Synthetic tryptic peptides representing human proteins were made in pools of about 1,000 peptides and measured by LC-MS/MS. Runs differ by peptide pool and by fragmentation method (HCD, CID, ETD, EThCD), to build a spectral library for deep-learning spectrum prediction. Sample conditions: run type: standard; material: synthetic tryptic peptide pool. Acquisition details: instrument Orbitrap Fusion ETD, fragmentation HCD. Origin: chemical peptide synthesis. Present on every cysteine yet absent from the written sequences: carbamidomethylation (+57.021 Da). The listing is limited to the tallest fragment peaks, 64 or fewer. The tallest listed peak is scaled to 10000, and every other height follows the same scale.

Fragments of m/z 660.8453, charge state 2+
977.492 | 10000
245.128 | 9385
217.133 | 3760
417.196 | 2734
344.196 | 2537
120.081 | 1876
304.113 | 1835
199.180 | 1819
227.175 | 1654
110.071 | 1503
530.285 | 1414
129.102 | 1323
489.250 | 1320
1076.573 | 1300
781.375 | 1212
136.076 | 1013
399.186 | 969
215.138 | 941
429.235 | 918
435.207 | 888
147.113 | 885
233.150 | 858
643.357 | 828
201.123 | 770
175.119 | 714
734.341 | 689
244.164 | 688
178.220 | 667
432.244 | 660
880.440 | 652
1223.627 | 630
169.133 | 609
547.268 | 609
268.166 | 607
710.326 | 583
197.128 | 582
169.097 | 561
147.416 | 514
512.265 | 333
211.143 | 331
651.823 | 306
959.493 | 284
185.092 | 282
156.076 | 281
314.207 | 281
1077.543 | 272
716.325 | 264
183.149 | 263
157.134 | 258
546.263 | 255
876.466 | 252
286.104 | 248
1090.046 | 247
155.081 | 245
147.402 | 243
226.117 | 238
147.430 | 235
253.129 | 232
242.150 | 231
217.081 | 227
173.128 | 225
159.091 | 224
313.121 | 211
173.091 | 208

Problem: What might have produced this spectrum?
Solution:
#1 PFVPVAYDTSPK (firm, 99%)

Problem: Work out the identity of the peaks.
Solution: 977.492 = y(9), 245.128 = b(2), 217.133 = a(2), 344.196 = b(3), 120.081 = F immonium, 304.113 = internal DTS, 129.102 = y(1)-H2O, 489.250 = y(9)^2, 781.375 = y(7), 136.076 = Y immonium, 147.113 = y(1), 244.164 = y(2), 432.244 = y(4), 880.440 = y(8), 1223.627 = y(11), 169.133 = internal VP-CO, 547.268 = y(5), 268.166 = internal PVA, 197.128 = internal VP, 185.092 = internal SP, 546.263 = internal PVAYD, 286.104 = internal DTS-H2O, 217.081 = internal DT

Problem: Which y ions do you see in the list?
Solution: y1, y2, y4, y5, y7, y8, y9 and y11.

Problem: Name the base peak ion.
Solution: Assignment for m/z 977.492: y(9), i.e. the last 9 residues (PVAYDTSPK), charge 1+.

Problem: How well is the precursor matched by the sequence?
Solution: Error in ppm: -0.1 (calculated m/z 660.8454).